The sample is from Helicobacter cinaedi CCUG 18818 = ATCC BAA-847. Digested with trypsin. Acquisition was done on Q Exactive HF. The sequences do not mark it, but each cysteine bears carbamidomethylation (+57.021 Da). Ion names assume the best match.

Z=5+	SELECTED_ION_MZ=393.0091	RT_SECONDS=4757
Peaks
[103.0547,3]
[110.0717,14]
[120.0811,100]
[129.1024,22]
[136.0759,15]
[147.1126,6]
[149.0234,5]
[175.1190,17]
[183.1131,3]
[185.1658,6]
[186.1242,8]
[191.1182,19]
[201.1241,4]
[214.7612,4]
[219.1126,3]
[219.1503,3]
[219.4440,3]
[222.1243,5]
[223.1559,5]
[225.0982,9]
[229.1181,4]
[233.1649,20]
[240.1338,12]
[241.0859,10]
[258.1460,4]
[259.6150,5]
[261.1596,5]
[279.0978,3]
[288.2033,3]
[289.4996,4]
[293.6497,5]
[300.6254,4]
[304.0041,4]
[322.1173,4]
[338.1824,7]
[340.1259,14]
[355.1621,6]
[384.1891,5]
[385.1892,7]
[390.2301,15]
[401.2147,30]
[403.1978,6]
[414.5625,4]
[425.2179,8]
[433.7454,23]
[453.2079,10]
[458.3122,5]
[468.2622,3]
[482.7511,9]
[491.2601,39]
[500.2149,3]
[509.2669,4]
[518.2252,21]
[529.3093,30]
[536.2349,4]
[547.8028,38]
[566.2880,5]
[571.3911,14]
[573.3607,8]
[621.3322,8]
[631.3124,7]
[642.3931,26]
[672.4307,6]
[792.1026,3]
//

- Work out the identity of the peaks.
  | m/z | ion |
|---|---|
| 110.0717 | imm. H |
| 120.0811 | imm. F |
| 136.0759 | imm. Y |
| 175.1190 | y1 |
| 191.1182 | internal-AF-CO |
| 201.1241 | internal-DL-CO |
| 219.1126 | internal-AF |
| 225.0982 | internal-SH |
| 229.1181 | internal-DL |
| 233.1649 | internal-FL-CO |
| 240.1338 | b2-H2O |
| 258.1460 | b2 |
| 259.6150 | b4-H2O++ |
| 261.1596 | internal-FL |
| 279.0978 | internal-YD |
| 289.4996 | y7+++ |
| 322.1173 | internal-DSH-H2O |
| 338.1824 | internal-SHI |
| 340.1259 | internal-DSH |
| 384.1891 | y3-NH3 |
| 390.2301 | y6++ |
| 401.2147 | y3 |
| 403.1978 | b3-H2O |
| 414.5625 | y10+++ |
| 433.7454 | y7++ |
| 453.2079 | internal-LDSH |
| 482.7511 | y8-NH3++ |
| 491.2601 | y8++ |
| 518.2252 | b4-H2O |
| 529.3093 | y4 |
| 536.2349 | b4 |
| 547.8028 | y9++ |
| 621.3322 | y10++ |
| 631.3124 | b5-H2O |
| 642.3931 | y5 |

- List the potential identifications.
  #1 EKYDLAFLDSHIKPER, probability 99%

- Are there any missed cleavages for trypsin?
  1, namely after K2.